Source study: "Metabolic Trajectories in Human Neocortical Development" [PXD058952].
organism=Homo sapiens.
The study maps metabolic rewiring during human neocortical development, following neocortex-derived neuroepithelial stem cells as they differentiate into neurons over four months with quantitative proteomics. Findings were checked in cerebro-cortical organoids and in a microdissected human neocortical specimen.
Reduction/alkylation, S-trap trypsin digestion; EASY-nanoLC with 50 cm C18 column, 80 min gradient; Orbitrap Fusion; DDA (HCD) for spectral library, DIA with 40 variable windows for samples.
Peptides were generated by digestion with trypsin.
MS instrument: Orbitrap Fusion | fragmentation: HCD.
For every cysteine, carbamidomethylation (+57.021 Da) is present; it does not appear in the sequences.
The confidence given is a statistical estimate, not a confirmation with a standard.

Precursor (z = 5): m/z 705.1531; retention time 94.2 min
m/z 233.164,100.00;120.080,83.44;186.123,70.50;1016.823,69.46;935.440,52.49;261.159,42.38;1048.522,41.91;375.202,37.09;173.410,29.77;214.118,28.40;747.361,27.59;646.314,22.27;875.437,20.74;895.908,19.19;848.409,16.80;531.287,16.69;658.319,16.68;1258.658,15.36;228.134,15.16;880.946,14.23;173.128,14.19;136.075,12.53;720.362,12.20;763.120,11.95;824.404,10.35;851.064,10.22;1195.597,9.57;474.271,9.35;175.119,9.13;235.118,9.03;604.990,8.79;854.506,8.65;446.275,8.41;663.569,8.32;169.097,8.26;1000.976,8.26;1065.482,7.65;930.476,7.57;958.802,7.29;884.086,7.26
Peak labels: y1 at 175.119, y4 at 531.287, y5 at 646.314, y6 at 747.361, y7 at 848.409, y8 at 935.440, y9 at 1048.522, y11 at 1258.658, y14^2 at 824.404, y15^2 at 880.946, y16^2 at 930.476, y22^2 at 1195.597, y24^3 at 875.437, y26^3 at 958.802, y28^3 at 1016.823, b2 at 261.159, b3 at 375.202, b4 at 474.271, a2 at 233.164, a4 at 446.275, internal NV-CO at 186.123, internal NV at 214.118, internal LN at 228.134, internal PH at 235.118, immonium F at 120.080, immonium Y at 136.075
Top candidate: FLNVSSSYPHSGGSELVLHDHPIISTTDNLER - 99%
Molecular formula: C154H237N43O52
Theoretical neutral mass: 3520.7223 Da
Bonds covered: 17 of 31
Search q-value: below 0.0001
Protein match: T-box brain protein 1 (TBR1, Q16650)
Taxon: Homo sapiens